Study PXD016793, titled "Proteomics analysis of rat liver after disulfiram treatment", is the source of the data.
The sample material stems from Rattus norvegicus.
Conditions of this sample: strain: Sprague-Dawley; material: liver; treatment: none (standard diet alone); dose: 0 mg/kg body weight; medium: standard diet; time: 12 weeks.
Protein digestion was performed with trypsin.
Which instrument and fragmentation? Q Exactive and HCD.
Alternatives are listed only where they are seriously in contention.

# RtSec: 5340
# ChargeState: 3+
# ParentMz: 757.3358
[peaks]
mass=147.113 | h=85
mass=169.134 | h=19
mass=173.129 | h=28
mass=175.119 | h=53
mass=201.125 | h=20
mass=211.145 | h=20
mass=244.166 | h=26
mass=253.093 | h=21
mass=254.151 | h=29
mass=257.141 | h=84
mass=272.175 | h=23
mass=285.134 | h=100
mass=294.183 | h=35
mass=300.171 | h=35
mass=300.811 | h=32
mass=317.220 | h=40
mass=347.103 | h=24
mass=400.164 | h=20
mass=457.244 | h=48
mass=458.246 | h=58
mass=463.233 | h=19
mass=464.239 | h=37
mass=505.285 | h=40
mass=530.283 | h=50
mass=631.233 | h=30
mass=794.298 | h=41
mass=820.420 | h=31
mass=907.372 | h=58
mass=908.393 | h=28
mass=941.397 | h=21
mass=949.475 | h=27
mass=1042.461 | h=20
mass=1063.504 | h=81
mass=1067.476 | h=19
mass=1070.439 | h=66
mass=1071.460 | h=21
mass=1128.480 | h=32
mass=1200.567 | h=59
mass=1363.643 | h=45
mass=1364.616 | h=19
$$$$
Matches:
#1 HFDC[+57.0215]AYLYHNESEVGMGIK (secure)
Mods: carbamidomethylation on C4; Elemental formula: C100H144N26O31S2; Theoretical neutral mass: 2268.9932 Da; Cleavages seen: 12 of 18; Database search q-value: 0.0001; Protein: 1,5-anhydro-D-fructose reductase (Akr1e2, Q5U1Y4); Observed mass: 2268.986 Da
Explained peaks:
* 147.113 = y1
* 257.141 = a2
* 285.134 = b2
* 317.220 = y3
* 347.103 = int DC[+57.0215]A
* 400.164 = b3
* 505.285 = y5
* 631.233 = b5
* 794.298 = b6
* 820.420 = y8
* 907.372 = b7
* 949.475 = y9
* 1063.504 = y10
* 1070.439 = b8
* 1200.567 = y11
* 1363.643 = y12